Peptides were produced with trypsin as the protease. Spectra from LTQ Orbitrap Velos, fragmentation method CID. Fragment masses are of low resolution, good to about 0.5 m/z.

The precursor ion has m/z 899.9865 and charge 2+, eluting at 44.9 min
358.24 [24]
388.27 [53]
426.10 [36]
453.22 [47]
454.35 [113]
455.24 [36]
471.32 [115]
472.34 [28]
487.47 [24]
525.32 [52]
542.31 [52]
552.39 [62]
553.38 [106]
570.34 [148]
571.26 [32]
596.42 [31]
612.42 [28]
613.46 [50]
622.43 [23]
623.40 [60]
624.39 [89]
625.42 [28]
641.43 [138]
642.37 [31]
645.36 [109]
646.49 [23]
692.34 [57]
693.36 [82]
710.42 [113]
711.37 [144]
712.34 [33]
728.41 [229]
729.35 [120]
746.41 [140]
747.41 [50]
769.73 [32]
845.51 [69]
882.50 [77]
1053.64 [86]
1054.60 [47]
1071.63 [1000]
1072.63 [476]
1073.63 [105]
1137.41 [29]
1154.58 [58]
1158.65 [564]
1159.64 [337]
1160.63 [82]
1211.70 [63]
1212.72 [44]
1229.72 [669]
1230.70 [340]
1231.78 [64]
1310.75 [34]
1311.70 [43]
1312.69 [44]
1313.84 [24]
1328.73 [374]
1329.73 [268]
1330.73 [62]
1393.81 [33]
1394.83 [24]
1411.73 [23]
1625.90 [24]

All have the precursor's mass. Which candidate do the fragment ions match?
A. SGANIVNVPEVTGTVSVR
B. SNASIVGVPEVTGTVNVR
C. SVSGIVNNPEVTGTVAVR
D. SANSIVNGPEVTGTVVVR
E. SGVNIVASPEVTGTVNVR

Candidate E. b and y ion matches: 1 for A, 12 for B, 0 for C, 1 for D and 19 for E.

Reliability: 99%
Explained peaks: 358.24 b4, 388.27 y3, 453.22 b5-H2O, 454.35 b5-NH3, 455.24 b5-NH3+i, 471.32 b5, 472.34 b5+i, 487.47 y4, 542.31 a6, 552.39 b6-H2O, 553.38 b6-NH3, 570.34 b6, 613.46 a7, 623.40 b7-H2O, 624.39 b7-NH3, 625.42 b7-NH3+i, 641.43 b7, 642.37 b7+i, 645.36 y6, 646.49 y6+i, 710.42 b8-H2O, 711.37 b8-NH3, 712.34 b8-NH3+i, 728.41 b8, 729.35 b8+i, 746.41 y7, 747.41 y7+i, 845.51 y8, 1053.64 b11, 1071.63 y10, 1072.63 y10+i, 1154.58 b12, 1158.65 y11, 1159.64 y11+i, 1229.72 y12, 1230.70 y12+i, 1310.75 y13-H2O, 1311.70 y13-NH3, 1312.69 b14, 1313.84 b14+i, 1328.73 y13, 1329.73 y13+i, 1393.81 b15-H2O, 1411.73 b15